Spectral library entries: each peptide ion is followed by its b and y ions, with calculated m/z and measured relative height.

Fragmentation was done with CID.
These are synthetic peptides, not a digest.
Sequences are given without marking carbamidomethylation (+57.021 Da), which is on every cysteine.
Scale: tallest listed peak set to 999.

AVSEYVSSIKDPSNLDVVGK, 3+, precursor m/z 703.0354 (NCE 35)
• (1179.589, 30) = b11
• (1043.537, 40) = y10
• (968.997, 999) = y18²⁺
• (952.486, 20) = b18²⁺
• (936.467, 20) = b9
• (928.510, 50) = y9
• (925.481, 70) = y17²⁺
• (860.959, 150) = y16²⁺
• (831.457, 10) = y8
• (795.904, 20) = b15²⁺
• (779.428, 150) = y15²⁺
• (744.425, 20) = y7
• (736.351, 10) = b7
• (729.894, 190) = y14²⁺
• (686.378, 60) = y13²⁺
• (682.341, 30) = b13²⁺
• (649.319, 40) = b6
• (642.862, 30) = y12²⁺
• (630.382, 20) = y6
• (590.298, 30) = b11²⁺
• (586.320, 50) = y11²⁺
• (550.251, 20) = b5
• (532.785, 20) = b10²⁺
• (522.272, 20) = y10²⁺
• (517.298, 20) = y5
• (464.759, 90) = y9²⁺

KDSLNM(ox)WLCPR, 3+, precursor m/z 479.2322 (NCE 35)
• (1004.487, 10) = b8
• (891.403, 50) = b7
• (878.401, 20) = y6
• (731.366, 170) = y5
• (705.324, 100) = b6
• (654.297, 30) = y10²⁺
• (631.289, 10) = b10²⁺
• (596.784, 20) = y9²⁺
• (582.762, 100) = b9²⁺
• (558.288, 80) = b5
• (545.286, 500) = y4
• (502.747, 280) = b8²⁺
• (496.726, 40) = y7²⁺
• (446.205, 430) = b7²⁺
• (444.245, 50) = b4
• (439.704, 160) = y6²⁺
• (432.202, 999) = y3
• (366.187, 100) = y5²⁺
• (353.165, 210) = b6²⁺
• (279.648, 10) = b5²⁺
• (273.147, 80) = y4²⁺
• (272.172, 140) = y2
• (244.129, 10) = b2
• (216.605, 60) = y3²⁺
• (175.119, 50) = y1

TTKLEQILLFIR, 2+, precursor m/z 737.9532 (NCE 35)
• (1300.787, 90) = b11
• (1272.804, 60) = y10
• (1187.703, 90) = b10
• (1144.709, 559) = y9
• (1040.635, 200) = b9
• (1031.625, 799) = y8
• (927.551, 170) = b8
• (902.582, 500) = y7
• (814.467, 130) = b7
• (774.524, 270) = y6
• (701.383, 90) = b6
• (687.429, 100) = y11²⁺
• (661.440, 420) = y5
• (636.906, 999) = y10²⁺
• (594.355, 10) = b10²⁺
• (573.324, 130) = b5
• (548.355, 390) = y4
• (444.282, 200) = b4
• (435.271, 300) = y3
• (331.198, 40) = b3
• (288.203, 60) = y2

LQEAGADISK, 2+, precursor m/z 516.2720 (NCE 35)
• (885.431, 20) = b9
• (798.399, 20) = b8
• (790.394, 999) = y8
• (685.315, 20) = b7
• (661.352, 270) = y7
• (590.314, 210) = y6
• (570.288, 20) = b6
• (533.293, 30) = y5
• (499.251, 140) = b5
• (462.256, 50) = y4
• (459.730, 120) = y9²⁺
• (442.230, 100) = b4
• (371.193, 150) = b3
• (347.229, 30) = y3
• (242.150, 410) = b2
• (234.145, 30) = y2

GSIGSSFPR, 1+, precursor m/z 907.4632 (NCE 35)
• (850.442, 143) = y8
• (763.410, 636) = y7
• (733.352, 65) = b8
• (650.326, 454) = y6
• (636.299, 272) = b7
• (593.304, 272) = y5
• (506.272, 636) = y4
• (489.230, 182) = b6
• (419.240, 661) = y3
• (402.198, 999) = b5
• (315.166, 143) = b4
• (272.172, 441) = y2
• (258.145, 26) = b3

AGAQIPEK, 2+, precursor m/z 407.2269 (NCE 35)
• (742.409, 210) = y7
• (685.388, 300) = y6
• (667.341, 110) = b7
• (614.351, 350) = y5
• (538.298, 40) = b6
• (486.292, 460) = y4
• (441.246, 440) = b5
• (373.208, 999) = y3
• (371.708, 110) = y7²⁺
• (343.198, 410) = y6²⁺
• (328.162, 190) = b4
• (307.679, 40) = y5²⁺
• (276.155, 30) = y2
• (243.650, 30) = y4²⁺
• (200.103, 210) = b3
• (147.113, 50) = y1
• (129.066, 90) = b2

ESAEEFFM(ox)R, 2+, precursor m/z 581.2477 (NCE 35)
• (987.376, 60) = b8
• (945.413, 90) = y7
• (874.376, 120) = y6
• (840.341, 30) = b7
• (745.334, 659) = y5
• (693.273, 80) = b6
• (616.291, 999) = y4
• (546.204, 140) = b5
• (516.726, 100) = y8²⁺
• (473.210, 220) = y7²⁺
• (469.223, 929) = y3
• (437.692, 80) = y6²⁺
• (417.162, 100) = b4
• (373.171, 30) = y5²⁺
• (322.154, 290) = y2
• (288.119, 40) = b3
• (175.119, 110) = y1

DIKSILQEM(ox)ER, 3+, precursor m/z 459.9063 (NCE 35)
• (798.472, 40) = b7
• (708.298, 250) = y5
• (670.413, 230) = b6
• (602.300, 20) = b10²⁺
• (580.240, 529) = y4
• (575.300, 999) = y9²⁺
• (557.329, 280) = b5
• (537.779, 70) = b9²⁺
• (511.253, 40) = y8²⁺
• (451.197, 260) = y3
• (444.245, 20) = b4
• (411.195, 160) = y6²⁺
• (399.740, 270) = b7²⁺
• (357.213, 20) = b3
• (354.653, 310) = y5²⁺
• (335.710, 180) = b6²⁺
• (304.162, 70) = y2
• (290.623, 40) = y4²⁺
• (229.118, 170) = b2
• (226.102, 10) = y3²⁺
• (175.119, 20) = y1

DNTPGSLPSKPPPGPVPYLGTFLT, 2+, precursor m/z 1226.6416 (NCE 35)
• (1914.996, 60) = b19
• (1881.052, 50) = y18
• (1801.912, 60) = b18
• (1767.968, 529) = y17
• (1670.915, 10) = y16
• (1583.883, 60) = y15
• (1541.796, 450) = b16
• (1455.788, 999) = y14
• (1358.735, 50) = y13
• (1345.675, 30) = b14
• (1288.653, 20) = b13
• (1261.683, 50) = y12
• (1191.600, 30) = b12
• (1169.128, 90) = y23²⁺
• (1167.112, 410) = b23²⁺
• (1164.630, 50) = y11
• (1112.107, 180) = y22²⁺
• (1110.570, 120) = b22²⁺
• (1107.609, 230) = y10
• (1094.548, 60) = b11
• (1061.583, 869) = y21²⁺
• (1037.036, 50) = b21²⁺
• (997.495, 120) = b10
• (986.512, 20) = b20²⁺
• (984.546, 20) = y19²⁺
• (958.002, 40) = b19²⁺
• (941.030, 60) = y18²⁺
• (911.487, 340) = y8
• (884.488, 80) = y17²⁺
• (869.400, 30) = b9
• (792.445, 50) = y15²⁺
• (782.368, 10) = b8
• (685.315, 130) = b7
• (651.371, 40) = y6
• (572.231, 10) = b6
• (538.287, 20) = y5

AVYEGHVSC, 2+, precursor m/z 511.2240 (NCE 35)
• (851.335, 579) = y7
• (843.400, 120) = b8
• (756.367, 60) = b7
• (688.272, 120) = y6
• (657.299, 30) = b6
• (559.229, 170) = y5
• (520.240, 10) = b5
• (502.208, 999) = y4
• (475.705, 80) = y8²⁺
• (463.219, 120) = b4
• (426.171, 679) = y7²⁺
• (422.203, 20) = b8²⁺
• (378.687, 20) = b7²⁺
• (365.149, 10) = y3
• (334.176, 50) = b3
• (266.081, 40) = y2
• (179.048, 60) = y1
• (171.113, 100) = b2

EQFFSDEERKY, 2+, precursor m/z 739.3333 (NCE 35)
• (1296.585, 10) = b10
• (1220.558, 509) = y9
• (1168.491, 110) = b9
• (1073.490, 609) = y8
• (1012.389, 70) = b8
• (926.421, 999) = y7
• (883.347, 40) = b7
• (839.389, 310) = y6
• (754.304, 40) = b6
• (724.362, 669) = y5
• (674.812, 400) = y10²⁺
• (648.796, 460) = b10²⁺
• (639.277, 50) = b5
• (610.783, 839) = y9²⁺
• (595.320, 300) = y4
• (552.245, 30) = b4
• (537.249, 190) = y8²⁺
• (466.277, 519) = y3
• (463.714, 70) = y7²⁺
• (405.177, 150) = b3
• (310.176, 80) = y2
• (258.108, 140) = b2

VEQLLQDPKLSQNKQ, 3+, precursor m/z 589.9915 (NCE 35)
• (942.537, 60) = y8
• (834.949, 100) = y14²⁺
• (826.430, 90) = b7
• (811.449, 50) = b14²⁺
• (770.428, 999) = y13²⁺
• (747.402, 10) = b13²⁺
• (717.389, 10) = y6
• (711.404, 30) = b6
• (706.399, 370) = y12²⁺
• (649.857, 210) = y11²⁺
• (604.305, 10) = y5
• (593.315, 10) = y10²⁺
• (529.285, 120) = y9²⁺
• (526.293, 10) = b9²⁺
• (517.273, 10) = y4
• (471.772, 340) = y8²⁺
• (470.261, 70) = b4
• (357.177, 80) = b3
• (229.118, 80) = b2